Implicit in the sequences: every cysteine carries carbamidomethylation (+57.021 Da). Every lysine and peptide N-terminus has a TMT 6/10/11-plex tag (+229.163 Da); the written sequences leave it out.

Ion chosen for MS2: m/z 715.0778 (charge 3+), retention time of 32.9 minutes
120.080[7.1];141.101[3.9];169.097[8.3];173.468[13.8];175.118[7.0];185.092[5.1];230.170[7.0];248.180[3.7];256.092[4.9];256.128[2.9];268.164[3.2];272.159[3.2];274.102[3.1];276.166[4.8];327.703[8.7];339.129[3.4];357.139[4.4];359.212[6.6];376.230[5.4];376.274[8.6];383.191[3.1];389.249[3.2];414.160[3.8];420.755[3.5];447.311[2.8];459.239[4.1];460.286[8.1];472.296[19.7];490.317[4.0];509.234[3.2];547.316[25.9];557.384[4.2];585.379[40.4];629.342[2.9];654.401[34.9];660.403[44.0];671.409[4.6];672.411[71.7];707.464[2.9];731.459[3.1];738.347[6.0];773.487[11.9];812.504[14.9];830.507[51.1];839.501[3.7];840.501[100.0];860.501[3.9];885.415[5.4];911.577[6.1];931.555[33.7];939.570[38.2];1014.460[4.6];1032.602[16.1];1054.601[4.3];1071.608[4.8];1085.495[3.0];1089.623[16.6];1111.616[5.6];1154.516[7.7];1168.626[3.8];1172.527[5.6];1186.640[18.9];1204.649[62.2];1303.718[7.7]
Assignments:
mz,ion
175.118,y1 +R
276.166,y2 +T
389.249,y3 +I
460.286,y4 +A
547.316,y5 +S
660.403,y6 +L
773.487,y7 +I
830.507,y8 +G
931.555,y9 +T
1032.602,y10 +T
1089.623,y11 +G
1204.649,y12 +N[Deamidated]
1303.718,y13 +V
359.212,b1 +E
472.296,b2 +L
585.379,b3 +I
672.411,b4 +S
840.501,b6 +PA
939.570,b7 +V
1054.601,b8 +N[Deamidated]
1111.616,b9 +G
812.504,y8-H2O
1071.608,y11-H2O
1186.640,y12-H2O
654.401,b4-H2O
557.384,a3
911.577,a7
141.101,internal-PA-CO
169.097,internal-PA
185.092,internal-SP
256.092,internal-N[Deamidated]GT-H2O
256.128,internal-SPA
268.164,internal-PAV
272.159,internal-TGI
274.102,internal-N[Deamidated]GT
383.191,internal-PAVN[Deamidated]
230.170,cleaved tag
ID: ELISPAVN[Deamidated]GTTGILSAITR - near certain, 99%
Chemical formula: C91[13C]4H164N23[15N]O31
Calculated monoisotopic mass: 2142.2099 Da
Mass error: +0.8 ppm
Matched intensity: 84%
Protein's organism: Chaetomium thermophilum
Neutral mass: 2142.212 Da

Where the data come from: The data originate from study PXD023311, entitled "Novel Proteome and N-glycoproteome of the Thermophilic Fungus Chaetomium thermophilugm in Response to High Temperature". The analysed material came from Thermochaetoides thermophila. Enzyme: trypsin. Fragmentation: HCD; instrument: Q Exactive Plus.